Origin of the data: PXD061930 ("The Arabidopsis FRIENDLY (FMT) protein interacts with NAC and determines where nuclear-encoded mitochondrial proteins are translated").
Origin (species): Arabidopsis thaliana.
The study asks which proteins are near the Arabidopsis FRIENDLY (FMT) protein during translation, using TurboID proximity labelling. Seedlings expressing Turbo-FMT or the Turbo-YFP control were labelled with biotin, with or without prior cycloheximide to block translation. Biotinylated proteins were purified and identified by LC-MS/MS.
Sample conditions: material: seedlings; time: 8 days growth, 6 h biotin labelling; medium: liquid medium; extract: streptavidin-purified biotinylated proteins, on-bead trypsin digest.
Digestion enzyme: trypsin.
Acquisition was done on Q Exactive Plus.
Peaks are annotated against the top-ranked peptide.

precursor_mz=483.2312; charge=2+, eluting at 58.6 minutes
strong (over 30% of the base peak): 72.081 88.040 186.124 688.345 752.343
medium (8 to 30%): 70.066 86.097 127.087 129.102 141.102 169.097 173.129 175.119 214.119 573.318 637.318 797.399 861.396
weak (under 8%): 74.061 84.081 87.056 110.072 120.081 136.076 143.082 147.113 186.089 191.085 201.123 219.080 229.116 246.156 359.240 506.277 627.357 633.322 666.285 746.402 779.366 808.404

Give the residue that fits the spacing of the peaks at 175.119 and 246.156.
The gap amounts to 71.037; the matching residue is alanine (A) at residue mass 71.037.

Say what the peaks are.
y1+ +R (175.119), y2+ +A (246.156), y3+ +L (359.240), y4+ +M[+15.9949] (506.277), y5+ +M (637.318), y6+ +D (752.343), b2+ +NV (214.119), y5-CH4SO+ (573.318), y6-CH4SO+ (688.345), a1+ (87.056), a2+ (186.124), Imm-V (72.081), Imm-L/I (86.097), Imm-D (88.040)

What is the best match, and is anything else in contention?
NVDMM[+15.9949]LAR
Estimated confidence: highly likely, 95%
Lower-ranked matches: n/a

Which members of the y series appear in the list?
y1, y2, y3, y4, y5 and y6.

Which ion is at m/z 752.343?
The signal at m/z 752.343 is annotated y6+: the last 6 residues (DMMLAR), charge 1+.

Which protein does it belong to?
Phragmoplastin DRP1E (DRP1E, Q9FNX5), residues 257 to 264 (other genes whose proteins hold it: 2).

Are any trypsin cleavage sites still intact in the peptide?
Zero.